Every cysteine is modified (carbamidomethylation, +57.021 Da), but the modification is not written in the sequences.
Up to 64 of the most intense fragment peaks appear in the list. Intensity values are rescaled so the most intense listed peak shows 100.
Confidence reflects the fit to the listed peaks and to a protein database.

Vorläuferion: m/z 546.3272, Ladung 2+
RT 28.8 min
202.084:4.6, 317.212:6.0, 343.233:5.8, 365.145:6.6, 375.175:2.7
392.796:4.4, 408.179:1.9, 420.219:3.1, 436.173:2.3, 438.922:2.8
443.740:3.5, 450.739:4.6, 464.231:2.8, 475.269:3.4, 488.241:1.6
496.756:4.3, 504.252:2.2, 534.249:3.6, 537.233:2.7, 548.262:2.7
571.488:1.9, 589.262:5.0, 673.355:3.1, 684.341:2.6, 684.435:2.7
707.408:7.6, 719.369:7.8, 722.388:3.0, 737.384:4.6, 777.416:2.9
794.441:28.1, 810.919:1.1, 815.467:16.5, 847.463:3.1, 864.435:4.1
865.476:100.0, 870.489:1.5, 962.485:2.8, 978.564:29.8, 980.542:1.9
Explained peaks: 707.408 is y6, 794.441 is y7, 865.476 is y8, 978.564 is y9, 777.416 is y7-17, 847.463 is y8-18, 202.084 is int SN, 365.145 is int SNY
Peptide: LLASNYLGIK, probability 0.50; else ILASNYLGLK, probability 0.50

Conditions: Species sampled: Nicotiana benthamiana. Sample details: material: leaf; treatment: TurboID-EYFP-p14 (bait); extract: streptavidin enrichment of biotinylated proteins; dose: 200 µM biotin; time: 40 h post-infiltration plus 6 h biotin; method: timsTOF Pro 2, DDA. Proteolysis: trypsin.